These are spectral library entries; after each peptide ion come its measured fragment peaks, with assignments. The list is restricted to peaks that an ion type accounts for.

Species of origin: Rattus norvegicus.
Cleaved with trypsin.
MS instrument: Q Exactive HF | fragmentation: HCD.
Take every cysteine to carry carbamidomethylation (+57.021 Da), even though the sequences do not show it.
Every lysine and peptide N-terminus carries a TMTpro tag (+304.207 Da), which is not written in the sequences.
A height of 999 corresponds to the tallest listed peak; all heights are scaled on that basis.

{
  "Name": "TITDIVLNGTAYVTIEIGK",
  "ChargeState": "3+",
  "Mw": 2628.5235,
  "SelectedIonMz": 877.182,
  "mz": [136.076,173.129,197.129,201.123,215.139,305.214,451.320,474.290,508.342,621.425,735.421,750.466,848.506,947.574,964.596,1060.654],
  "i": [652,153,145,192,177,700,999,470,704,333,815,221,597,836,134,149],
  "annotation": ["Y immonium","internal-VT-CO","internal-IT-H2O","internal-VT","internal-IT","whole tag","y1","y6-NH3 2+","y2","y3","b4","y4","b5","b6","y6","b7"]
}
ID confidence: very high

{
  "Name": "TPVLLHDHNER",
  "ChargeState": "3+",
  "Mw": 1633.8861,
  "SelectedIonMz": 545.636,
  "mz": [158.092,169.133,175.119,197.128,244.093,251.150,252.109,253.093,304.161,305.214,310.212,378.267,401.177,404.178,406.261,418.204,538.237,555.263,574.388,602.383,653.262,670.290,687.472,715.467,807.349,828.551,920.432,1033.516,1229.638],
  "i": [58,128,386,134,51,62,121,270,67,113,89,82,84,137,999,109,103,946,225,745,60,340,59,262,295,52,156,84,60],
  "annotation": ["y1-NH3","internal-PV-CO","y1","internal-PV","internal-NE","internal-LH","internal-HN","internal-HD","y2","whole tag","internal-PVL","a1","y3-NH3","y6 2+","b1","y3","y4-NH3","y4","a3","b3","y5-NH3","y5","a4","b4","y6","b5","y7","y8","y10"]
}
ID confidence: very high

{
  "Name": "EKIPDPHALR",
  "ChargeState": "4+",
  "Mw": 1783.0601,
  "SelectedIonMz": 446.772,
  "mz": [157.134,158.092,175.119,181.108,185.128,207.124,209.103,235.119,248.653,271.176,288.203,297.179,305.214,359.239,406.261,433.783,434.257,479.272,490.325,496.298,576.329,593.351,596.365],
  "i": [80,119,579,88,54,142,192,477,999,55,156,326,293,921,56,270,270,62,71,710,68,350,121],
  "annotation": ["internal-AL-CO","y1-NH3","y1","internal-HA-CO","internal-AL","internal-PH-CO","internal-HA","internal-PH","y4 2+","y2-NH3","y2","y5 2+","whole tag","y3","a1","b2 2+","b1","y4-NH3","b3 2+","y4","y5-NH3","y5","b5 2+"]
}
ID confidence: very high

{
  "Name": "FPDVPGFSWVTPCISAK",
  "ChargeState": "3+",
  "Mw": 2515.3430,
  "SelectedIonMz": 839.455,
  "mz": [120.081,155.082,159.092,213.087,230.096,258.091,274.118,302.150,305.214,389.182,424.288,451.320,452.283,522.357,609.389,664.363,722.474,735.436,763.431,917.506,979.557,1133.595],
  "i": [308,249,760,127,188,385,99,129,262,113,238,916,999,640,559,931,209,108,938,148,325,142],
  "annotation": ["F immonium","internal-PG","W immonium","internal-PD","internal-PC-CO","internal-PC","internal-SW","internal-PGF","whole tag","internal-PGFS","a1","y1","b1","y2","y3","b3","y4","a4","b4","b6","y6","b8-H2O"]
}
ID confidence: very high

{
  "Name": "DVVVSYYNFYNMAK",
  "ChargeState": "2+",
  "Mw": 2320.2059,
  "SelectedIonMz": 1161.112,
  "mz": [120.081,136.076,278.114,305.214,420.241,425.182,451.320,491.315,519.310,522.358,590.384,618.378,653.398,689.453,717.447,767.441,786.468,804.478,930.503,939.546,949.531,967.544,1130.600,1244.645],
  "i": [50,208,98,195,999,68,393,160,697,244,134,768,128,61,318,118,174,188,73,34,119,70,40,41],
  "annotation": ["F immonium","Y immonium","internal-YN","whole tag","b1","internal-YNF","y1","a2","b2","y2","a3","b3","y3","a4","b4","y4","b5-H2O","b5","y5","a6","b6-H2O","b6","b7","b8"]
}
ID confidence: very high